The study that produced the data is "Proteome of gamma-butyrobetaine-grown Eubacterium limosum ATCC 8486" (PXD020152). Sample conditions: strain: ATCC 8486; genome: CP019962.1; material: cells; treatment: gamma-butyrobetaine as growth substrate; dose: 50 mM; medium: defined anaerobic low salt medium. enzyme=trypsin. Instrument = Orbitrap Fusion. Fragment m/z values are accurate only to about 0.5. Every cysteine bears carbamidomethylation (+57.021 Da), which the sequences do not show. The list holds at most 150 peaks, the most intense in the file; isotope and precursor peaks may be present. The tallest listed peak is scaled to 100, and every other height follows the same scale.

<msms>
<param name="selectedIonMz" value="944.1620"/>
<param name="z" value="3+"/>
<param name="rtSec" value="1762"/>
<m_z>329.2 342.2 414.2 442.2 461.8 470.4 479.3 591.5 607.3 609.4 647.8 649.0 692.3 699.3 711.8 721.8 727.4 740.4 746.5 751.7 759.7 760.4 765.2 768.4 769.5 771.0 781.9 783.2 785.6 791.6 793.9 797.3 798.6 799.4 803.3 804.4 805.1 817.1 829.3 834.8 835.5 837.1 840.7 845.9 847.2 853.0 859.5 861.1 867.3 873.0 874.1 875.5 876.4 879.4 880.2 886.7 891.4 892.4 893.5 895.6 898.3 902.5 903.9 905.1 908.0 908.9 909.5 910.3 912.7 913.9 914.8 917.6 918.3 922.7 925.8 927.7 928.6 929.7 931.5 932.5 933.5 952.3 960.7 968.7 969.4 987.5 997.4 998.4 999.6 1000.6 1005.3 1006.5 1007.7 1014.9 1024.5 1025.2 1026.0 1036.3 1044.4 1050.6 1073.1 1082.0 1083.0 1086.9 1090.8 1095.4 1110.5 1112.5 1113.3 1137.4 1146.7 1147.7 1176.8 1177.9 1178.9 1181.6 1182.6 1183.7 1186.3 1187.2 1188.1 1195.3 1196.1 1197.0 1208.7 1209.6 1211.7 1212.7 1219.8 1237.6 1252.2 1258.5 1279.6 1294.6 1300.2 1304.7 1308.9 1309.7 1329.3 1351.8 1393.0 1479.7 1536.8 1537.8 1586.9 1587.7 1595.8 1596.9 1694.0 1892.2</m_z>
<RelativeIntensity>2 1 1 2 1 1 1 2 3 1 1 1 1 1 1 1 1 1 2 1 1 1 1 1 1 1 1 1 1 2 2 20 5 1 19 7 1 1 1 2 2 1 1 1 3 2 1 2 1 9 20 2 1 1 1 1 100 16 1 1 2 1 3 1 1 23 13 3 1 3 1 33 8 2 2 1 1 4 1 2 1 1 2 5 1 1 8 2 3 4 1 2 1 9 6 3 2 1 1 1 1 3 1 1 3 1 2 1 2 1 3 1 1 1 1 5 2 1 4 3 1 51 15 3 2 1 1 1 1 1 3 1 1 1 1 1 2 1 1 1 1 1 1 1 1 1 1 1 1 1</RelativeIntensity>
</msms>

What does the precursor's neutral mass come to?
2829.464 Da [(m/z − 1.00728) × 3].

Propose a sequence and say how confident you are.
TLNIPEDKLNVNGGAIALGHPVGASGCR, secure, 99%

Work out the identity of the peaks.
b4: 442.2
y12^2: 591.5
y6: 607.3
y17^2 or y24^3: 797.3
y8: 803.3
y8 13C: 804.4
y18^2: 847.2
b17^2: 861.1
y26^3: 873.0
y19^2: 903.9
b18-H2O^2 or b18-NH3^2: 908.9
b18^2: 917.6
y20^2: 960.7
y10: 997.4
y10 13C: 998.4
b20^2: 1014.9
y22^2: 1082.0
y23^2: 1146.7
y12: 1181.6
y12 13C: 1182.6
y24^2: 1195.3

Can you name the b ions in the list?
b4, b17, b18 and b20.

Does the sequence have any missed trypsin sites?
The count is 1, after K8.

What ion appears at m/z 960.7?
The annotation at m/z 960.7 is y20^2, which stands for the last 20 residues (LNVNGGAIALGHPVGASGCR), charge 2+.

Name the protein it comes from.
Acetyl-CoA acetyltransferase (B2M23_01195, A0AAC9QRC8), residues 330 to 357.